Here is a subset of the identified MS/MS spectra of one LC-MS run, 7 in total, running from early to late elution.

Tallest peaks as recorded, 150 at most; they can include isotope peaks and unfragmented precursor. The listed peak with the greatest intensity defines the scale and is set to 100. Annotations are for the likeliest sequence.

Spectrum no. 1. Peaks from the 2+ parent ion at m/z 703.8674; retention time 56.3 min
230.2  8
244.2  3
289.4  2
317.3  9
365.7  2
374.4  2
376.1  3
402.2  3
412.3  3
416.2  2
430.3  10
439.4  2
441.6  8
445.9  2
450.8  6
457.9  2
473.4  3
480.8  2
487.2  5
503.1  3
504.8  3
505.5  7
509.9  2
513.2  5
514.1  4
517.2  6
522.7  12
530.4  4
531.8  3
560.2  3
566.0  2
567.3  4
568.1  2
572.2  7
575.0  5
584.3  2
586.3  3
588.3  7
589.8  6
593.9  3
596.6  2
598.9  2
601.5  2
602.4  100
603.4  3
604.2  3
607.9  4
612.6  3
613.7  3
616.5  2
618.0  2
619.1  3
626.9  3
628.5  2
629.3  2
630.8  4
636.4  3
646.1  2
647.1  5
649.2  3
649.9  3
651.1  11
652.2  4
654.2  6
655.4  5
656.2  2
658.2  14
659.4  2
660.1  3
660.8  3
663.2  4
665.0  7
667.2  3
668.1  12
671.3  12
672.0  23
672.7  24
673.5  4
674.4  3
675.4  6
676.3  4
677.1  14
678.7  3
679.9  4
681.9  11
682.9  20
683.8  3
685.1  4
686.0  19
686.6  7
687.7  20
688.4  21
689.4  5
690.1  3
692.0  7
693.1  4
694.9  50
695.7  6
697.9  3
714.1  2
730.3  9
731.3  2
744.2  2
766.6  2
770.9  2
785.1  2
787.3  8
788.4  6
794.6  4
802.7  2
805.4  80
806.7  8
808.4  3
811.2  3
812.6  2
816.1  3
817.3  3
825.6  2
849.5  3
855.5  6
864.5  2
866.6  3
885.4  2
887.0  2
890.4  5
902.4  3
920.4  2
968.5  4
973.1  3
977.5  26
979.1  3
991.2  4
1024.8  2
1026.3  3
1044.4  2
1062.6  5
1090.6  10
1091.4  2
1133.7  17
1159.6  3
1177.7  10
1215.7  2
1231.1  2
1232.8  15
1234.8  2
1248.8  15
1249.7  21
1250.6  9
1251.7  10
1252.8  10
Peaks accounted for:
- y4, 416.2
- y7, 805.4
- y8, 920.4
- y9, 977.5
- y10, 1090.6
- b1, 317.3
- b2, 430.3
- b3, 487.2
- b4, 602.4
- b5, 730.3
- b6, 890.4
- b8, 1062.6
- b9, 1133.7
- y7-H2O, 787.3
- b2-H2O, 412.3
- b10-NH3, 1215.7
- p-H2O++, 694.9
- b4 M+1, 603.4
- b5 M+1, 731.3
- y10 M+1, 1091.4
Proposed peptide: [+229.1629]-SLGDQC[+57.0215]TAAVR (very high)

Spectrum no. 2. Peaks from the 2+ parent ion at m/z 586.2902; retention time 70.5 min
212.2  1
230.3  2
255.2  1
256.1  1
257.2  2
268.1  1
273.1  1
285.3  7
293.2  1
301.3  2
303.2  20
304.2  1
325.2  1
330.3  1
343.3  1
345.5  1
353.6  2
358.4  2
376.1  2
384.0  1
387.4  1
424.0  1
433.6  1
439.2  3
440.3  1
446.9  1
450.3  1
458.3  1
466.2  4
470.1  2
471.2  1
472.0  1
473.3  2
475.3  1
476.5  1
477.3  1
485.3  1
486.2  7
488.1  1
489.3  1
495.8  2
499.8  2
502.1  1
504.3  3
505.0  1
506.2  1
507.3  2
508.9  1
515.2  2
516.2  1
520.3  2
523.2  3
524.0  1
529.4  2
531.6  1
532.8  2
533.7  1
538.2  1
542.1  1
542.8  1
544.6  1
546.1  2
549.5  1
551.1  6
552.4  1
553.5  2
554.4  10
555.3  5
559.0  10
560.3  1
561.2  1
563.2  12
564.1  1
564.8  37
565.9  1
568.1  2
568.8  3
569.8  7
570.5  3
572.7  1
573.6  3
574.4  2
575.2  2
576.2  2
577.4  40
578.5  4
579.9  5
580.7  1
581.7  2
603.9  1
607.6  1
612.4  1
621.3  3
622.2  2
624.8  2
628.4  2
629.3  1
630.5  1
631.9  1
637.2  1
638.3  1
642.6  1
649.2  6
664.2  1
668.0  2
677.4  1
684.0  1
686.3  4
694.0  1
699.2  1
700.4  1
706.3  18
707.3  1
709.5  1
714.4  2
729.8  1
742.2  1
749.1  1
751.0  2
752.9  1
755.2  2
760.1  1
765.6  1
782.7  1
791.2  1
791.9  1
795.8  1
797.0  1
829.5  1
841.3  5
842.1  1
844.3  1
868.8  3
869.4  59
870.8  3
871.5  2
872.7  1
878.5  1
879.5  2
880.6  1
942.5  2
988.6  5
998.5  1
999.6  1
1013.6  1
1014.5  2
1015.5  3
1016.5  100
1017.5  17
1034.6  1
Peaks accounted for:
- y2, 303.2
- y3, 466.2
- y4, 523.2
- y5, 686.3
- y7, 871.5
- b3, 486.2
- b4, 649.2
- b5, 706.3
- b6, 869.4
- b7, 1016.5
- a4, 621.3
- p-H2O++, 577.4
- y4 M+1, 524.0
- b5 M+1, 707.3
- b7 M+1, 1017.5
Proposed peptide: [+229.1629]-AGQYGYFH (very high)

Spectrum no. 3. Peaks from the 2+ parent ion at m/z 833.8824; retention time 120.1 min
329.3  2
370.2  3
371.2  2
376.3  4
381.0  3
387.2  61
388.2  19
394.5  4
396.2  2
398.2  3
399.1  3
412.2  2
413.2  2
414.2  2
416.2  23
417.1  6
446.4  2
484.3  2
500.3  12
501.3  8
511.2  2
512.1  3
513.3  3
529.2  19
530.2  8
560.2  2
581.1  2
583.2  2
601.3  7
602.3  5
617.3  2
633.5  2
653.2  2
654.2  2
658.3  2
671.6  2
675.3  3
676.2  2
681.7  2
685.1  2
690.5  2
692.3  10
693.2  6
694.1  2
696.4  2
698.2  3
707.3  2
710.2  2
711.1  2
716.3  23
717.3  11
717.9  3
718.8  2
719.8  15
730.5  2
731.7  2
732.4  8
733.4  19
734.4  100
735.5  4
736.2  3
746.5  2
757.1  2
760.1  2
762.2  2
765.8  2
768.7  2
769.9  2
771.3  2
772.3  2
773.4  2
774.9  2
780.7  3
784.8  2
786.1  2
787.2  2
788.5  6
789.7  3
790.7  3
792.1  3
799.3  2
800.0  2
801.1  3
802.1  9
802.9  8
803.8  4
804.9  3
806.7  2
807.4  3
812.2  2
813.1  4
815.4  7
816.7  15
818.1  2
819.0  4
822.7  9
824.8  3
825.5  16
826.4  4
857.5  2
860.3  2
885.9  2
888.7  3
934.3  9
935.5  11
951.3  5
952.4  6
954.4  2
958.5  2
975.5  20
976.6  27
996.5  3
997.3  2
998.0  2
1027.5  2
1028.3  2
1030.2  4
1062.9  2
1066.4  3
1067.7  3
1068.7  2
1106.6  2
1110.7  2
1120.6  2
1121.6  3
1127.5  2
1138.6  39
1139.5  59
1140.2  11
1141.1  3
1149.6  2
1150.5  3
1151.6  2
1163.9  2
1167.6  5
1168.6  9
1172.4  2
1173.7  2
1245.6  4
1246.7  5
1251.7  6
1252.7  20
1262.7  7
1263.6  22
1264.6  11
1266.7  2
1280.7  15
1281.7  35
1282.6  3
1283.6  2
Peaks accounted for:
- y3, 387.2
- y4, 500.3
- y5, 601.3
- y6, 716.3
- y7, 815.4
- y8, 975.5
- y9, 1138.6
- y10, 1251.7
- y11++, 719.8
- b3, 416.2
- b4, 529.2
- b5, 692.3
- b7, 951.3
- b8, 1066.4
- b10, 1280.7
- y9-NH3, 1121.6
- b3-H2O, 398.2
- b4-NH3, 512.1
- b5-NH3, 675.3
- b7-NH3, 934.3
- b9-NH3, 1150.5
- b10-H2O, 1262.7
- b10-NH3, 1263.6
- a9, 1139.5
- b3 M+1, 417.1
- b4 M+1, 530.2
- y6 M+1, 717.3
- b9-NH3 M+1, 1151.6
- b10-NH3 M+1, 1264.6
Proposed peptide: DNWIYC[+57.0215]VDTLPDR (very high)

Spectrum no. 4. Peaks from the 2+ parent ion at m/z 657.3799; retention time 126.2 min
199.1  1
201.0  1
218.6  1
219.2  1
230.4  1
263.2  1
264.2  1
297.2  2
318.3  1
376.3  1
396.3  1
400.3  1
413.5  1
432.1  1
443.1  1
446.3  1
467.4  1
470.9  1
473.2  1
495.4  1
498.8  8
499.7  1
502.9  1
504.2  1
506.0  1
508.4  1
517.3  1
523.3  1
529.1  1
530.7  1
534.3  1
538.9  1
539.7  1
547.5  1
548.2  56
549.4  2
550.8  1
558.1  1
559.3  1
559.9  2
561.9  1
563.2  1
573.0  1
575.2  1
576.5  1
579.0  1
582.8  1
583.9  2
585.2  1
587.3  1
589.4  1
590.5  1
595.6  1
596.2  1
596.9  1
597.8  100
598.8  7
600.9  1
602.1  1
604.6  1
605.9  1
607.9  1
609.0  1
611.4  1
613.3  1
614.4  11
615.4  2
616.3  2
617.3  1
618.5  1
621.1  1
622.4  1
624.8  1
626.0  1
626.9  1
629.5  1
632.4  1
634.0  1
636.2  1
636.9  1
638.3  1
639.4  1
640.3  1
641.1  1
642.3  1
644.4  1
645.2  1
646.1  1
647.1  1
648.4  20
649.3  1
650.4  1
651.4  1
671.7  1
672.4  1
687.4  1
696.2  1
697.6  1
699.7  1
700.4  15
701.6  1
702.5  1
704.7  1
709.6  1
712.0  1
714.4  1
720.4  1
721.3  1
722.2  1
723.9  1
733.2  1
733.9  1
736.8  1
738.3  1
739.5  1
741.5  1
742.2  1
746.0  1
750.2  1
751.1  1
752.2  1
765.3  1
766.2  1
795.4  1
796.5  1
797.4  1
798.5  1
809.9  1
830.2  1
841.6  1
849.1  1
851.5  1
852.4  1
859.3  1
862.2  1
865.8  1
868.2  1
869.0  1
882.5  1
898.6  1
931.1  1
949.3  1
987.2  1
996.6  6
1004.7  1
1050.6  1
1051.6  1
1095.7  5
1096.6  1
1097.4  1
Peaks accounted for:
- y6, 614.4
- b4, 700.4
- b7, 996.6
- b8, 1095.7
- p-H2O++, 648.4
- y6 M+1, 615.4
- b8 M+1, 1096.6
Proposed peptide: [+229.1629]-LEDIPAQVVT (high)

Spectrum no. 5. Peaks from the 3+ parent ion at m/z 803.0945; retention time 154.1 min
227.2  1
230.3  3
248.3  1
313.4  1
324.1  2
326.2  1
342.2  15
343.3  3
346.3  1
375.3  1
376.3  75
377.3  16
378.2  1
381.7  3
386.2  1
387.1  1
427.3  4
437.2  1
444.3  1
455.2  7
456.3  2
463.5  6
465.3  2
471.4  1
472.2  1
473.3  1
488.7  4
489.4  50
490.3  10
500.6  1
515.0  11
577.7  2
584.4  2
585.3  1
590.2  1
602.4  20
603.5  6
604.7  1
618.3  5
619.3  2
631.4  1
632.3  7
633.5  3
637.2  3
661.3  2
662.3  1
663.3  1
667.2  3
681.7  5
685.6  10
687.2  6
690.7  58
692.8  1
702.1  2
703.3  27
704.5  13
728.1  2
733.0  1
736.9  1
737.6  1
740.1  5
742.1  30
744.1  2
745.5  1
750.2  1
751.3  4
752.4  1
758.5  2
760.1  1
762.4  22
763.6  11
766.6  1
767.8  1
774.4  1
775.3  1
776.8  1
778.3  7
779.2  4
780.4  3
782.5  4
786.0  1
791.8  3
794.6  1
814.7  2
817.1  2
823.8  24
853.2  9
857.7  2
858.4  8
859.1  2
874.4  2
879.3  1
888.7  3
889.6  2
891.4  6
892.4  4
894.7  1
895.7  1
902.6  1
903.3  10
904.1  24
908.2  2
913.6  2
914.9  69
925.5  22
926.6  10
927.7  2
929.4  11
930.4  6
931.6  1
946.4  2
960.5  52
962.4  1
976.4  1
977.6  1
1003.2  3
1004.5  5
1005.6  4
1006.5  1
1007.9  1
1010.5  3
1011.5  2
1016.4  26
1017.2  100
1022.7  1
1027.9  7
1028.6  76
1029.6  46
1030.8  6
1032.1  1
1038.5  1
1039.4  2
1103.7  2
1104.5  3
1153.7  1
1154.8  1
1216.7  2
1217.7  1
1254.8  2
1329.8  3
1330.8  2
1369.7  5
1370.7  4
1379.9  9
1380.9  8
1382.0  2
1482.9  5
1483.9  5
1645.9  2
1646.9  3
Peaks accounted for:
- y1, 376.3
- y2, 489.4
- y3, 602.4
- y4, 762.4
- y4++, 381.7
- y5, 925.5
- y9, 1379.9
- y9++, 690.7
- y10++, 740.1
- y12++, 853.2
- y13++, 888.7
- b4, 632.3
- b5, 703.3
- b7, 929.4
- b8, 1028.6
- b8++, 515.0
- b11, 1369.7
- b11++, 685.6
- b12++, 742.1
- b13, 1645.9
- b13++, 823.8
- b14++, 903.3
- b15++, 960.5
- b16++, 1016.4
- b2-NH3, 427.3
- b8-H2O, 1010.5
- y1 M+1, 377.3
- y2 M+1, 490.3
- y3 M+1, 603.5
- b4 M+1, 633.5
- b5 M+1, 704.5
- y4 M+1, 763.6
- y5 M+1, 926.6
- b7 M+1, 930.4
- b8-H2O M+1, 1011.5
- b8 M+1, 1029.6
- b11 M+1, 1370.7
- y9 M+1, 1380.9
Proposed peptide: [+229.1629]-VN[+0.9840]GMAPEVPEDIYC[+57.0215]LIK[+229.1629] (high)

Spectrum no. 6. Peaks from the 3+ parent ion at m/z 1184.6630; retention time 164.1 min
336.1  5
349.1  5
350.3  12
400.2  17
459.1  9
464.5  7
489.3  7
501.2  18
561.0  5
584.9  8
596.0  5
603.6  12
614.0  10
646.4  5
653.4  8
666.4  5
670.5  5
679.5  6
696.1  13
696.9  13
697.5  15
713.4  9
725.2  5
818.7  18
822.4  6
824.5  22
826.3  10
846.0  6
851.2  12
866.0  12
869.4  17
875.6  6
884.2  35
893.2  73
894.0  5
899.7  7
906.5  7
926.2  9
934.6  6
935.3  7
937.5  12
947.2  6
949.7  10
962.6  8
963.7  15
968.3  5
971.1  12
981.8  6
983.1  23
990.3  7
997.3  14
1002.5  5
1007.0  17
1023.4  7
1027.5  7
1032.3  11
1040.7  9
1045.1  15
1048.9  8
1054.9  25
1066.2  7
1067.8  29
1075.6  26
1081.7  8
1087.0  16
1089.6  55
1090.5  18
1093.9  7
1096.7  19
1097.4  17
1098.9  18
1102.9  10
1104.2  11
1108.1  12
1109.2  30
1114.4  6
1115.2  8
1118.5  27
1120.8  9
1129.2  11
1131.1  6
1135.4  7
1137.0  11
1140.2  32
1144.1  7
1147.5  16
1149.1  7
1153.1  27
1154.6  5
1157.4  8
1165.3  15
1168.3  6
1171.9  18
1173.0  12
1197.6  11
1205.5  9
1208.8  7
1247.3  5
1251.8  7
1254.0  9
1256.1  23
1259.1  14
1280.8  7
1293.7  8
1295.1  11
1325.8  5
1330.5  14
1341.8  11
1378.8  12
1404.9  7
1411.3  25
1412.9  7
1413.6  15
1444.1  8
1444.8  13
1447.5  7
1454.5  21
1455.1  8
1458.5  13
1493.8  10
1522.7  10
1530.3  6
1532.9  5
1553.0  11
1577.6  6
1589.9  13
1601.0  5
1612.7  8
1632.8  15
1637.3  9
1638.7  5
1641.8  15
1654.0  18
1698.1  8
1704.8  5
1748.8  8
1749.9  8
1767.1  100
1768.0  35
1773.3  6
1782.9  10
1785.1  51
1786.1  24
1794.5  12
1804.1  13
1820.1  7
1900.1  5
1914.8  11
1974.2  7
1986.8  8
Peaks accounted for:
- y7, 824.5
- y8, 937.5
- y11, 1208.8
- y17, 1785.1
- y17++, 893.2
- y18++, 949.7
- y20++, 1054.9
- b4, 646.4
- b15, 1654.0
- b16, 1767.1
- b16++, 884.2
- y6-NH3, 679.5
- y19-H2O++, 997.3
- b16 M+1, 1768.0
- y17 M+1, 1786.1
Proposed peptide: [+229.1629]-SLESPSPVASATSPLLPPPATLSALLQPAQPQR via the M+1 peak (high)

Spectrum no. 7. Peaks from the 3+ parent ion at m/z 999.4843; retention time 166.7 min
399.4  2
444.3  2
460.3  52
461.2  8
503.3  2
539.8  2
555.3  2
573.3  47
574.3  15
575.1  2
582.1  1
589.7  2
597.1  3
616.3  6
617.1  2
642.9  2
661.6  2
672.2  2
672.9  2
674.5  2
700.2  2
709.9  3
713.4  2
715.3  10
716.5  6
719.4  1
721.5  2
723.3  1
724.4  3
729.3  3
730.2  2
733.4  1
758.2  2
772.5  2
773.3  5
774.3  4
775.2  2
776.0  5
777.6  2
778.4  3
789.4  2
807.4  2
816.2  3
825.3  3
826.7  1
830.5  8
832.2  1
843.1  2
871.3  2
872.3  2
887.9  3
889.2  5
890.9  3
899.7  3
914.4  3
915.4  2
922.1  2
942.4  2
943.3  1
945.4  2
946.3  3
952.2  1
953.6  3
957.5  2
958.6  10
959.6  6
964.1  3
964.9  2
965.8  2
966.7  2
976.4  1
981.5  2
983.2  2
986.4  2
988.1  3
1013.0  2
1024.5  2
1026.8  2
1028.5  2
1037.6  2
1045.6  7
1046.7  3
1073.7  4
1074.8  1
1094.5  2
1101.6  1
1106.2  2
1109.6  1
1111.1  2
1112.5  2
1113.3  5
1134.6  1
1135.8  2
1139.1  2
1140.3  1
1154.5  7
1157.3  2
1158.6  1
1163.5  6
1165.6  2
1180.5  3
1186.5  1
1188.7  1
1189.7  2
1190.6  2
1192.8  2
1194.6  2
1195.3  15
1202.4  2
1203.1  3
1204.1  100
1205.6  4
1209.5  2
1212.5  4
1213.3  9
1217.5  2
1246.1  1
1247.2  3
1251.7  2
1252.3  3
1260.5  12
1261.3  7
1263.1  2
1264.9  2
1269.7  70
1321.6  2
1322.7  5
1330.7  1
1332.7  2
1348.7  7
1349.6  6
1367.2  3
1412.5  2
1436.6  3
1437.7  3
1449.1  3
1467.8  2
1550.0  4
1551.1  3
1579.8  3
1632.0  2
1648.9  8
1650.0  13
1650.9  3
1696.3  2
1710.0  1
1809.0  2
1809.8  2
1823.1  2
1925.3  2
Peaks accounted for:
- y4, 460.3
- y5, 573.3
- y12, 1348.7
- y13++, 724.4
- b7, 958.6
- b8, 1045.6
- b9, 1192.8
- b10, 1321.6
- b13, 1648.9
- b18++, 1112.5
- b20++, 1212.5
- b4 or y13-H2O++, 715.3
- y8 or b5, 830.5
- b21-H2O++ or b21-NH3++, 1260.5
- y4 M+1, 461.2
- y5 M+1, 574.3
- b7 M+1, 959.6
- b8 M+1, 1046.7
- y12 M+1, 1349.6
Proposed peptide: [+229.1629]-SWIVDGASFEDLVC[+57.0215]DQN[+0.9840]GTVLPGMR (high)

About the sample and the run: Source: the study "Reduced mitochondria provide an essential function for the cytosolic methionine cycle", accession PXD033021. Organism: Paratrimastix pyriformis. Sample details: material: cells; tmt channels: differential centrifugation subcellular fractions (LOPIT). The proteins underwent trypsin digestion. MS/MS on Orbitrap Fusion, fragmentation by CID. Fragments were measured at unit resolution, so match them within 0.5 m/z.